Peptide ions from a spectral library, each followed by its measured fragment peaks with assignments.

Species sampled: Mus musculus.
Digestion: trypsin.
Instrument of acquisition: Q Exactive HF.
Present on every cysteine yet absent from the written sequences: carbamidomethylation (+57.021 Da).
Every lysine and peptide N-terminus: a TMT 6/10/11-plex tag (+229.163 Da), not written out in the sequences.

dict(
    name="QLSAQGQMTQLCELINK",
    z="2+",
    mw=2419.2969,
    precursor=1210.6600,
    mz=[101.072,110.072,120.081,136.076,138.055,168.066,173.150,175.119,176.160,186.153,188.160,204.088,221.129,229.168,230.171,247.198,248.181,287.192,301.208,301.245,313.244,314.149,329.240,330.234,355.125,358.229,372.281,376.115,376.277,400.276,403.165,442.322,443.319,461.203,471.314,473.293,489.199,490.320,530.352,540.336,558.347,576.393,601.389,603.405,611.372,629.384,646.410,655.435,716.489,729.447,757.443,814.464,831.493,845.532,914.528,942.526,1005.565,1073.563,1118.645,1174.614,1186.663,1191.648,1192.762,1302.671],
    intensity=[3,7,8,4,8,3,6,6,8,5,7,3,3,4,100,3,6,10,3,3,3,3,5,13,3,36,5,8,28,7,4,3,7,4,17,4,3,19,3,3,20,4,3,10,3,12,4,3,6,3,13,9,4,3,5,13,6,5,4,5,3,5,10,4],
    label=["imm Q","","","","","","","","","","","","","","tag ion","","","","","","","int(QGQ)","","a1","","b1","","","y1","","int(LCE)","","a2","","b2","y2-17","","y2","a3","b3-18","b3","","a4","y3","b4-18","b4","","","y4","a5","b5","b6","","y5","a7","b7","y6","b8","y7","b9","","","","b10"]
)
Certainty: 99%

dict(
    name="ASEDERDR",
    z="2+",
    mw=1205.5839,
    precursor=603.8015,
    mz=[102.056,110.072,112.088,113.072,115.087,116.071,152.057,157.109,158.093,175.119,175.128,185.093,186.154,195.077,212.104,213.088,215.046,226.119,230.171,255.109,269.125,272.136,273.120,273.214,276.168,290.147,301.208,388.240,401.180,419.191,432.257,433.297,489.289,515.259,516.745,517.284,525.260,525.751,539.269,557.281,558.266,564.781,573.785,582.791,585.790,586.283,594.796,595.788,632.311,691.378,761.358,778.381,878.362,900.430,917.460,960.501,971.416,974.430,988.441,992.446,1015.457,1017.443,1032.480,1034.459],
    intensity=[4,13,9,3,12,8,7,4,15,100,4,3,3,3,3,4,6,3,45,4,8,3,4,8,4,4,10,8,10,4,4,7,3,9,13,10,4,3,3,10,8,12,15,4,14,14,16,3,47,3,8,9,3,4,3,10,3,4,3,8,4,3,14,3],
    label=["imm E","","imm R-17","","","","","y1-18","y1-17","y1","","","","","","","","","tag ion","","","y2-18","y2-17","a1","","y2","b1","b2","y6-18(2+)","","","","a3","","b7(2+)","b3","","","","y4-18","y4-17","","","","","","parent-18(2+)","","b4","","b5","","","b6-17","b6","","","","","","b7-17","","b7",""]
)
Certainty: 99%

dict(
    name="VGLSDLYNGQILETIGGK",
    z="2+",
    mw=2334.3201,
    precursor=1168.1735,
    mz=[101.072,110.072,120.081,136.076,171.113,173.150,176.160,186.088,186.153,188.160,201.124,228.135,229.166,230.171,299.172,300.131,301.244,316.150,329.239,331.218,335.136,365.219,373.172,376.276,386.261,402.292,413.214,430.287,433.298,446.168,467.783,471.350,490.320,499.345,558.381,586.378,603.405,629.421,674.441,683.390,695.431,700.402,701.405,704.452,786.496,788.488,794.500,814.489,833.495,946.580,949.556,952.568,977.554,1015.615,1059.667,1091.598,1148.616,1165.652,1244.743,1248.678,1259.654,1276.677,1359.789,1389.766],
    intensity=[3,3,5,7,2,6,5,4,5,6,3,2,2,100,3,6,21,2,21,7,2,3,2,20,25,3,3,14,15,2,4,12,48,15,3,9,18,5,2,2,8,2,67,18,4,3,5,19,10,10,5,2,10,2,3,7,4,3,3,3,2,9,2,3],
    label=["imm Q","","","imm Y","int(GL)","","","int(GQ)","","","int(LS)","int(IGG)","","tag ion","int(GQI)","int(NGQ)","a1","int(LSD)","b1","","int(YNG)","","int(GLSD)","y1","b2","","int(NGQI)","","y2","","","a3","y3","b3","a4","b4","y4","","","b5-18","","","b5","y5","a6","","","b6","y6","y7","a7","","b7","","y8","b8","b9","","y10","a10","b10-17","b10","","b11"]
)
Certainty: 99%

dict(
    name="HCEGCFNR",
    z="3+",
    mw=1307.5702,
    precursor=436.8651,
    mz=[101.072,102.056,110.072,112.087,115.087,116.017,116.071,120.081,133.043,157.072,158.093,170.121,173.150,175.119,175.156,176.160,184.119,186.088,186.153,188.160,192.077,192.632,199.054,199.072,204.632,212.104,217.098,218.060,218.629,229.167,230.171,238.083,250.136,255.109,256.093,262.086,262.119,263.085,264.134,272.136,274.118,280.112,289.162,314.658,328.654,329.091,339.235,347.103,357.165,367.230,376.275,402.178,404.728,419.204,447.314,499.265,527.261,579.236,596.260,653.284,656.304,713.325,764.316,782.329],
    intensity=[4,18,27,11,4,19,6,46,90,4,15,67,13,44,5,14,23,3,3,5,4,18,6,3,8,5,6,12,14,4,100,8,27,10,3,5,5,4,10,18,4,9,14,5,6,14,40,5,4,86,6,8,3,9,6,6,8,5,13,33,4,5,7,8],
    label=["","imm E","imm H","imm R-17","","","","imm F","imm C(cam)","","y1-17","","","y1","","","b1(2+)","","","","","","","","","","","int(GC)","","","tag ion","","","","","","int(FN)","","b2(2+)","y2-17","","","y2","","b3(2+)","int(CEG-18)","a1","int(CEG)","b4(2+)","b1","","","","y3-17","","a2","b2","y4-17","y4","y5","b3","b4","y6-18","y6"]
)
Certainty: 99%

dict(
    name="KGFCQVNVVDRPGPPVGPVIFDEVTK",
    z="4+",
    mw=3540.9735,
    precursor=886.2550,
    mz=[110.072,120.081,155.082,169.134,173.150,175.119,176.160,188.160,197.129,230.171,254.150,263.103,329.239,376.276,382.266,392.146,396.263,442.323,462.281,476.280,477.324,484.793,526.311,540.308,555.408,575.846,576.395,587.430,589.843,635.432,646.865,687.424,696.398,705.437,714.427,727.751,745.934,756.091,756.425,803.449,804.971,812.135,812.468,820.464,881.994,896.055,945.533,950.523,959.038,967.532,969.061,969.558,985.582,1076.601,1079.613,1080.616,1091.127,1091.626,1133.635,1182.657,1217.697,1218.198,1232.198,1605.879],
    intensity=[10,33,12,12,6,6,7,7,8,100,8,7,8,55,9,6,6,7,15,12,58,12,31,36,6,10,25,10,16,10,40,7,13,32,6,6,6,18,27,8,11,7,12,26,6,11,6,6,6,28,6,11,7,6,7,12,10,16,16,7,12,22,11,6],
    label=["","imm F","int(PG)","int(PV-28)","","","","","int(PV)","tag ion","int(PVG)","int(FD)","","y1","","int(FDE)","b3(2+)","","","b4(2+)","y2","","","b5(2+)","","","y3","b1","b6(2+)","","b7(2+)","y4-18","b8(2+)","y4","","","b9(2+)","b17(3+)","b17(3+)+i","b10(2+)","y13-18(2+)","","","y5","parent-17(4+)","","","","","y6","y16(2+)","y16(2+)+i","","","b5","y7","","","b17(2+)","y20(2+)","","","y21(2+)","b10"]
)
Certainty: 99%

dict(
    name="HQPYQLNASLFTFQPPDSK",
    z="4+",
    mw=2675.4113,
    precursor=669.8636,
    mz=[101.072,110.072,120.081,136.076,183.150,185.165,201.124,211.119,221.129,229.119,230.171,239.114,252.110,328.187,331.218,338.198,353.157,364.209,367.230,376.276,386.724,432.267,442.236,452.225,463.309,489.288,489.356,495.289,498.778,509.246,516.336,522.810,555.800,574.378,578.336,591.318,602.373,617.317,625.829,673.447,675.389,682.304,701.441,755.402,768.328,772.442,783.416,792.421,810.368,814.526,826.933,835.445,849.443,883.357,883.465,929.552,930.555,1188.635,1189.637,1245.657,1246.659,1345.728,1428.765,1446.774],
    intensity=[7,62,58,5,24,5,6,6,7,9,39,15,19,5,8,10,18,5,10,25,19,6,24,5,24,44,7,26,11,7,8,13,15,27,14,11,100,6,13,6,23,5,72,7,6,21,6,6,7,13,6,7,23,6,10,16,17,6,9,5,9,10,8,8],
    label=["imm Q","imm H","imm F","imm Y","","","","","","","tag ion","","","","","y4(2+)","","","b1","y1","y5(2+)","","b5(2+)","","y2","","","b2","b6(2+)","","","","b7(2+)","","y3","b8(2+)","","","b9-18(2+)","","y4","","","b4","","y5","","","","","","","","","b5","","","","","","","","",""]
)
Certainty: 99%